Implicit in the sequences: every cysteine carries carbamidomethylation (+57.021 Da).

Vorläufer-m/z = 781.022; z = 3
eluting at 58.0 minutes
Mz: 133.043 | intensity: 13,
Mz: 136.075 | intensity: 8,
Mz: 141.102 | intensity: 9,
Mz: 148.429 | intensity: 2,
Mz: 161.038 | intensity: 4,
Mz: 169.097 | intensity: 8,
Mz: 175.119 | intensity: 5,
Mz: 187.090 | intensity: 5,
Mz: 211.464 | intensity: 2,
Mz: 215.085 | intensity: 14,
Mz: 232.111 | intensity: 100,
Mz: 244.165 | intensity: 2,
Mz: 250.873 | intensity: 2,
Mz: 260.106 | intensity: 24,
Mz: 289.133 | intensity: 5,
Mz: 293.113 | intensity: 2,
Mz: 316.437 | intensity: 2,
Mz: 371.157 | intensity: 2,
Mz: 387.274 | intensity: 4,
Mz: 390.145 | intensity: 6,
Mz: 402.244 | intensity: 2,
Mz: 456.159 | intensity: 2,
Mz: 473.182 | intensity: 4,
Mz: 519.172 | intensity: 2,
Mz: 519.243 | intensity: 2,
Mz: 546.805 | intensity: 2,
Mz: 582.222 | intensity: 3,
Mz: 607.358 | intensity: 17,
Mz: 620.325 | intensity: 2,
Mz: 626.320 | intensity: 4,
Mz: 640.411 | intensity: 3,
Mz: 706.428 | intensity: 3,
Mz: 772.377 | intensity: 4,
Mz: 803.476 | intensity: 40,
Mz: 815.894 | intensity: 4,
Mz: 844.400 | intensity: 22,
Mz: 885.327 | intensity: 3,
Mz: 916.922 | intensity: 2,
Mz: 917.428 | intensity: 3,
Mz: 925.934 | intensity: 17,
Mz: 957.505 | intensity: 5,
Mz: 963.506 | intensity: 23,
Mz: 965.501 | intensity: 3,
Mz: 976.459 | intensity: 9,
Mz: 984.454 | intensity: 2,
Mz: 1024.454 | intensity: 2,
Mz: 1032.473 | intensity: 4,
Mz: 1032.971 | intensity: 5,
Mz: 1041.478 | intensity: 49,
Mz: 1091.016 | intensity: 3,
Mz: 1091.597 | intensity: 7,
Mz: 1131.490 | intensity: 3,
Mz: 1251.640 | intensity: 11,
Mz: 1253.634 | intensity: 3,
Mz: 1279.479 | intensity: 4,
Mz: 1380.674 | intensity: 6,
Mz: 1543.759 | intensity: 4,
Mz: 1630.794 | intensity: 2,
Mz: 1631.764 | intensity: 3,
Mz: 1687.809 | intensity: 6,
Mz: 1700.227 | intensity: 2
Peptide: no peptide assigned
Precursor neutral mass: 2340.044 Da

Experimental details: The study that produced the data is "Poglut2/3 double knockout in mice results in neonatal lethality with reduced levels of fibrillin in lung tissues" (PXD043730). The sample was sourced from Mus musculus. The protease here was trypsin. Recorded with HCD fragmentation (instrument: Q Exactive).